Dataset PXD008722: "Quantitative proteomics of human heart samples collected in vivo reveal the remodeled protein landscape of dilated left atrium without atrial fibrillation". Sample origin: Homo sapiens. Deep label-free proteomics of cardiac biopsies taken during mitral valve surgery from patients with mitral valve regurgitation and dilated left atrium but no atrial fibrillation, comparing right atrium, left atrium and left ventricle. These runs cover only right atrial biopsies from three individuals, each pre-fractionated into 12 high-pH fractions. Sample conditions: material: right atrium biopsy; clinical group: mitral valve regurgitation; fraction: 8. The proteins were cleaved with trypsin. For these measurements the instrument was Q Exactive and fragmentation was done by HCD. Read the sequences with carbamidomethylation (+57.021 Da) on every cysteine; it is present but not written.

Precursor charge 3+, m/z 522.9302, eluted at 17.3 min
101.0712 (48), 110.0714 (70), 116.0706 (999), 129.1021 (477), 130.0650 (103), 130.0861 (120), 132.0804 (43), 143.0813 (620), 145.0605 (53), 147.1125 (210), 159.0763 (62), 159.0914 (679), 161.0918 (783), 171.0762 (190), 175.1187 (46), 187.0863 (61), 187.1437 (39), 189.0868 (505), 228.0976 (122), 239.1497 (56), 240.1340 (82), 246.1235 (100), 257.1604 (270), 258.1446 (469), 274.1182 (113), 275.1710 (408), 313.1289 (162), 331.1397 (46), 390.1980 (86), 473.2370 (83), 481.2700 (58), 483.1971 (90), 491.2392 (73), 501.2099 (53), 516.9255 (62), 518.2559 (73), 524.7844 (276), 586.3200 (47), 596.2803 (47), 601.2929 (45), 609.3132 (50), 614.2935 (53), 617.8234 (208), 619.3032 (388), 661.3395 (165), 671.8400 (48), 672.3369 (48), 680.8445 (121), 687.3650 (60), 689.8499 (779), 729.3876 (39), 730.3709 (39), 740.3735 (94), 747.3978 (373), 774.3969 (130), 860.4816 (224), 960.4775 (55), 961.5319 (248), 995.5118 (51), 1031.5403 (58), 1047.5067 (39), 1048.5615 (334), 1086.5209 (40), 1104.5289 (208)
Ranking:
#1 STGSWSTLKTQDQK (almost certain)
Mods: none
Chemical formula: C66H107N19O25
Precursor mass error: +0.1 ppm
Explained intensity: 74%
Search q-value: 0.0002
Measured neutral mass: 1565.769 Da
Order not shown by the fragments: none
Fragment annotation:
101.0712 48 imm. Q
110.0714 70 unassigned
116.0706 999 unassigned
129.1021 477 y1-H2O+
130.0650 103 unassigned
130.0861 120 y1-NH3+
132.0804 43 unassigned
143.0813 620 unassigned
145.0605 53 internal GS
147.1125 210 y1+
159.0763 62 internal TG
159.0914 679 imm. W
161.0918 783 a2+
171.0762 190 b2-H2O+
175.1187 46 unassigned
187.0863 61 y3-NH3++
187.1437 39 unassigned
189.0868 505 b2+
228.0976 122 b3-H2O+
239.1497 56 unassigned
240.1340 82 unassigned
246.1235 100 internal SW-CO
257.1604 270 y2-H2O+
258.1446 469 y2-NH3+
274.1182 113 internal SW
275.1710 408 y2+
313.1289 162 internal GSW-H2O
331.1397 46 internal GSW
390.1980 86 y3+
473.2370 83 internal KTQD
481.2700 58 y8++
483.1971 90 unassigned
491.2392 73 unassigned
501.2099 53 b5-H2O+
516.9255 62 p-H2O+++
518.2559 73 y4+
524.7844 276 y9++
586.3200 47 unassigned
596.2803 47 unassigned
601.2929 45 y5-H2O+
609.3132 50 y10-NH3++
614.2935 53 unassigned
617.8234 208 y10++
619.3032 388 y5+
661.3395 165 y11++
671.8400 48 unassigned
672.3369 48 unassigned
680.8445 121 y12-H2O++
687.3650 60 unassigned
689.8499 779 y12++
729.3876 39 y6-H2O+
730.3709 39 y6-NH3+
740.3735 94 y13++
747.3978 373 y6+
774.3969 130 unassigned
860.4816 224 y7+
960.4775 55 unassigned
961.5319 248 y8+
995.5118 51 unassigned
1031.5403 58 y9-NH3+
1047.5067 39 unassigned
1048.5615 334 y9+
1086.5209 40 unassigned
1104.5289 208 unassigned